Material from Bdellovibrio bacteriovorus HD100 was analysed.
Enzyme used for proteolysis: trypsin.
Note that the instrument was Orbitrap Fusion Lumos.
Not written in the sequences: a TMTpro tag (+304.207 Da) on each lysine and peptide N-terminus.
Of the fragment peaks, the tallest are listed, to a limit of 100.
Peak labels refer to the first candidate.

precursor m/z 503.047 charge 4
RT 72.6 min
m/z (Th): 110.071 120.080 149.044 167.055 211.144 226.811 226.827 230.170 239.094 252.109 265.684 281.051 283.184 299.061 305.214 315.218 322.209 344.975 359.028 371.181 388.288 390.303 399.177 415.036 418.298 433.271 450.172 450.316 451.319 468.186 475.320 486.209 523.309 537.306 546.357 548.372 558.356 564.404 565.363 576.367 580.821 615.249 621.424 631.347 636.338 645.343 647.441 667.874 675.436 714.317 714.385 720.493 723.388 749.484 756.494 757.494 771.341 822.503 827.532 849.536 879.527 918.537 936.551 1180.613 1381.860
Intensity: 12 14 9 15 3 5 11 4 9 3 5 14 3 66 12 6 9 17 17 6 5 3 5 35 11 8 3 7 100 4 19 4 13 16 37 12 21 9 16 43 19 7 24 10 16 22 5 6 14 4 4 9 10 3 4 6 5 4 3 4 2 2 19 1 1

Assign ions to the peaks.
y1 = 451.319, y2 = 564.404, y3 = 621.424, y4 = 720.493, y5 = 849.536, y10²⁺ = 667.874, b1 = 418.298, b2 = 475.320, b3 = 576.367, b4 = 675.436, b5 = 822.503, b6 = 879.527, b7 = 936.551, b8²⁺ = 537.306, b9²⁺ = 580.821, b10²⁺ = 645.343, b12²⁺ = 723.388, b3-H2O = 558.356, b7-H2O = 918.537, b10-H2O²⁺ = 636.338, b12-H2O²⁺ = 714.385, a1 = 390.303, a3 = 548.372, a4 = 647.441, int(GGH) = 252.109, int(FGGH) = 399.177, imm. H = 110.071, imm. F = 120.080, intact tag = 305.214

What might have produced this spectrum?
LGTVFGGHSEVGLK
Conf.: 0.99
Probable co-eluting peptide: AGIPLALNK, 3+, precursor 502.33. Ions: b2 = 433.271, b3 = 546.357, y2 = 565.363, y4 = 749.484, b5 = 756.494, b6 = 827.532